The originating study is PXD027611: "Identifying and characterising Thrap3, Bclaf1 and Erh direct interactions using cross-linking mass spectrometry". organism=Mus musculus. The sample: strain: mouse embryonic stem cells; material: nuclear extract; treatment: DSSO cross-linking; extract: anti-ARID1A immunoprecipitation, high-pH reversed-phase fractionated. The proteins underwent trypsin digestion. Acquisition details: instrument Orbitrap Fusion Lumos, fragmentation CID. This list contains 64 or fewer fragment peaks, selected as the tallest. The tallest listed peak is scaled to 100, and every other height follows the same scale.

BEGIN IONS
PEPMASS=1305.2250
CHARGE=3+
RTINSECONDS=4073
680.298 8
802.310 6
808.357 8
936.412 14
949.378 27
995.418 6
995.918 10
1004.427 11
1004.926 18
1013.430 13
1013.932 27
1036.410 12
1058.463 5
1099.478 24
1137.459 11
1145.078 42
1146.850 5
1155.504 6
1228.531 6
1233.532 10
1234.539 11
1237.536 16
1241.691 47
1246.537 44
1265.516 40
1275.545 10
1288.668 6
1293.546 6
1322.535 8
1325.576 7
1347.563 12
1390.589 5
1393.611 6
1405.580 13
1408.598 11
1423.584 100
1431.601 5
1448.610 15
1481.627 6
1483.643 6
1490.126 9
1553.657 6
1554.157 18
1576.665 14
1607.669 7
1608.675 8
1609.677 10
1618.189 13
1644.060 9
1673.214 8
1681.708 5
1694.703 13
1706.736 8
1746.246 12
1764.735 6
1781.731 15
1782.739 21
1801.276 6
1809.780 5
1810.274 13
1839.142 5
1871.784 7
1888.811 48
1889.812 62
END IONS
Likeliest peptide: HDSYGNQFSTQGTPSSSPFPSQQTTM(ox)YQQQQQNY - 99%
Modified residues: oxidation on M26
Molecular formula: C166H237N47O62S
Monoisotopic mass: 3912.6558 Da
Precursor error: -0.7 ppm
From protein: AT-rich interactive domain-containing protein 1A (Arid1a, A2BH40)
Taxon: Mus musculus
Labelled peaks: 1423.584 b13, 1889.812 y15 M+1, 1888.811 y15, 1265.516 b11, 949.378 b8, 1013.932 b19^2 M+1, 1099.478 y8, 1782.739 b17 M+1, 1554.157 b28^2 M+1, 1004.926 b19-NH3^2, 1448.610 y11, 1781.731 b17, 1576.665 y12, 936.412 y7, 1013.430 b19^2, 1810.274 b32^2 M+1, 1694.703 b16, 1405.580 b13-H2O, 1036.410 b9, 1347.563 y10, 1004.427 b19-H2O^2, 1137.459 b10, 1233.532 b23^2, 1275.545 b24-NH3^2, 1608.675 b29-H2O^2, 808.357 y6, 680.298 y5, 1322.535 b12, 1673.214 b30-NH3^2, 1325.576 b25-H2O^2, 1607.669 b15, 1871.784 y15-NH3, 802.310 b7, 1553.657 b28^2, 1801.276 b32-NH3^2, 1809.780 b32^2, 1681.708 b30^2